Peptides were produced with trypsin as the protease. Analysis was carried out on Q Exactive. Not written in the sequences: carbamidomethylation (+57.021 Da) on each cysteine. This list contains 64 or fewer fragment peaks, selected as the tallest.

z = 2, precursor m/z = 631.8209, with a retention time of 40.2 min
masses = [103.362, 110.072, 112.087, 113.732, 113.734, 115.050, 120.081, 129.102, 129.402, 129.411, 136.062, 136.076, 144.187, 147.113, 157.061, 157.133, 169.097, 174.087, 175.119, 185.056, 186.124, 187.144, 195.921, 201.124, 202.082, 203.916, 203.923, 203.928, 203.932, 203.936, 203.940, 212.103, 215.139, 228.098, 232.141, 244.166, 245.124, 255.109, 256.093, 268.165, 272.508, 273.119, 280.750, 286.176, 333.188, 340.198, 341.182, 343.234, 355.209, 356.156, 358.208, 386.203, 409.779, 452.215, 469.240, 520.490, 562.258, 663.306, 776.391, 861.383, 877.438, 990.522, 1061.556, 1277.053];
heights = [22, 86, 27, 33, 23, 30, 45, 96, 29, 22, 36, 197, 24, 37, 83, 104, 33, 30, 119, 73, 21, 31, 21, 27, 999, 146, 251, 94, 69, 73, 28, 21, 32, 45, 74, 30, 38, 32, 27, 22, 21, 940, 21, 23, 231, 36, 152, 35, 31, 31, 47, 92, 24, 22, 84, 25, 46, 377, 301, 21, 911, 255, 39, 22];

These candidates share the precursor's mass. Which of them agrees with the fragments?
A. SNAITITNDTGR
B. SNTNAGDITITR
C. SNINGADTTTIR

Choice A, SNAITITNDTGR.

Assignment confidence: 99%
Marked peaks: 112.087 imm. R-NH3, 174.087 a2, 175.119 y1, 185.056 b2-NH3, 187.144 internal IT-CO, 202.082 b2, 215.139 internal IT, 232.141 y2, 245.124 a3, 255.109 b3-H2O, 256.093 b3-NH3, 268.165 internal AIT-H2O, 273.119 b3, 286.176 internal AIT, 333.188 y3, 358.208 a4, 386.203 b4, 469.240 b5-H2O, 562.258 y5, 663.306 y6, 776.391 y7, 877.438 y8, 990.522 y9, 1061.556 y10